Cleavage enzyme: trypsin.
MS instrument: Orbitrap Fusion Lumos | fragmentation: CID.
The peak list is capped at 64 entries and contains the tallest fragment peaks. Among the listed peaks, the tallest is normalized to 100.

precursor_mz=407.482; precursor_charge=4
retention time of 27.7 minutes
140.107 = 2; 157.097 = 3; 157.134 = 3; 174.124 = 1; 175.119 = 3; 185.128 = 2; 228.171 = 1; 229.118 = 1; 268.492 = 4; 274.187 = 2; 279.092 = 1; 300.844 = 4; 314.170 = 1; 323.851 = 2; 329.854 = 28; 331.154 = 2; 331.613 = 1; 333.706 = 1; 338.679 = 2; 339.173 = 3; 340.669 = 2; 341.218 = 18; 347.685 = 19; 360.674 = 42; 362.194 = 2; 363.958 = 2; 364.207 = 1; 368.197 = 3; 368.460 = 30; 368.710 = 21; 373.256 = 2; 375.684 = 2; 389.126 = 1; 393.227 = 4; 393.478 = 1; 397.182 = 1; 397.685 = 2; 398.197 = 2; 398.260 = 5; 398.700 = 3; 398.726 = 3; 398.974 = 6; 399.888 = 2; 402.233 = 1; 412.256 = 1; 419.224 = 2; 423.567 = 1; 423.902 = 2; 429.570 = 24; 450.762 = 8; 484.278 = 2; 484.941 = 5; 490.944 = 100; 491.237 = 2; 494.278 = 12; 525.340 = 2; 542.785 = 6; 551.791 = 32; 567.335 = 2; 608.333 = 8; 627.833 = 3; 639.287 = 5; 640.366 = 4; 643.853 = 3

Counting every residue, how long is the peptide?
Residues: 15.

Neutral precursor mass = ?
1625.899 Da [(m/z − 1.00728) × 4].

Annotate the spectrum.
m/z 175.119: y1
m/z 274.187: y2
m/z 373.256: y3
m/z 567.335: y5
m/z 333.706: y6^2
m/z 402.233: y7^2
m/z 268.492: y7^3
m/z 450.762: y8^2
m/z 300.844: y8^3
m/z 494.278: y9^2
m/z 329.854: y9^3
m/z 551.791: y10^2
m/z 368.197: y10^3
m/z 608.333: y11^2
m/z 643.853: y12^2
m/z 429.570: y12^3
m/z 490.944: y13^3
m/z 368.460: y13^4
m/z 393.227: y14^4
m/z 157.097: b2
m/z 341.218: b3
m/z 412.256: b4
m/z 525.340: b5
m/z 640.366: b6
m/z 627.833: b12^2
m/z 484.941: b14^3
m/z 542.785: y10-18^2
m/z 157.134: internal-AL-28
m/z 185.128: internal-AL
m/z 229.118: internal-LD
m/z 484.278: internal-K[Propionyl]ALD
m/z 368.710: y13^4 13C
m/z 393.478: y14^4 13C

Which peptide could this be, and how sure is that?
GVK[Propionyl]ALDSPHVGHVVR, high, 90%